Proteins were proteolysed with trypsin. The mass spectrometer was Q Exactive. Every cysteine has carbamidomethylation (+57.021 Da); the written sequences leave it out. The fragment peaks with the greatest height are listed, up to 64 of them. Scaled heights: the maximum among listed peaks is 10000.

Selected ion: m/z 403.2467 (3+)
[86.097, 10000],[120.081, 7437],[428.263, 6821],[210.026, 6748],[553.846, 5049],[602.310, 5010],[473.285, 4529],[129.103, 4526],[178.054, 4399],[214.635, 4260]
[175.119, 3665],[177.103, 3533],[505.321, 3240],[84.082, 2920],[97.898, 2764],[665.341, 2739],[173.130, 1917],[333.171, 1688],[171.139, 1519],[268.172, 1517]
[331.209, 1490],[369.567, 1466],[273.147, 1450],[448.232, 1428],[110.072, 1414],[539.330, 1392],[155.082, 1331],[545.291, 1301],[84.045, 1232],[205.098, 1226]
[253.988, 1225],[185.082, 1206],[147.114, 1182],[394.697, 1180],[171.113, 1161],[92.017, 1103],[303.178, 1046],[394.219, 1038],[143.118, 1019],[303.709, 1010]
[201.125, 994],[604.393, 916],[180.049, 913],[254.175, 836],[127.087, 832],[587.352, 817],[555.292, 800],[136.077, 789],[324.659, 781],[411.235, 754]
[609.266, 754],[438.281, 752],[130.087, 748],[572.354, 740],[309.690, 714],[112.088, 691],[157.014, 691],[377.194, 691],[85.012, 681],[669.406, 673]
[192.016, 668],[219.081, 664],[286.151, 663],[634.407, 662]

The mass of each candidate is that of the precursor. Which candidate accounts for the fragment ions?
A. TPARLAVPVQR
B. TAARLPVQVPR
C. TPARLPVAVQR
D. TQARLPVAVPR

Candidate C.

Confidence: 0.99
Fragment annotation: 84.05 is Q-17 immonium | 86.10 is L/I immonium | 112.09 is R-17 immonium | 171.11 is a2 | 175.12 is y1 | 286.15 is y2-17 | 303.18 is y2 | 309.69 is b6-18^2 | 369.57 is y10^3 | 438.28 is PARL internal | 473.29 is y4 | 505.32 is y9^2 | 539.33 is b5 | 553.85 is y10^2 | 572.35 is y5 | 634.41 is PARLPV internal | 669.41 is y6
Probable co-eluting peptide: KGHAVGDIPGVR [z=3] - 331.21 is y3 | 394.22 is b4 | 428.26 is y4 | 665.34 is b7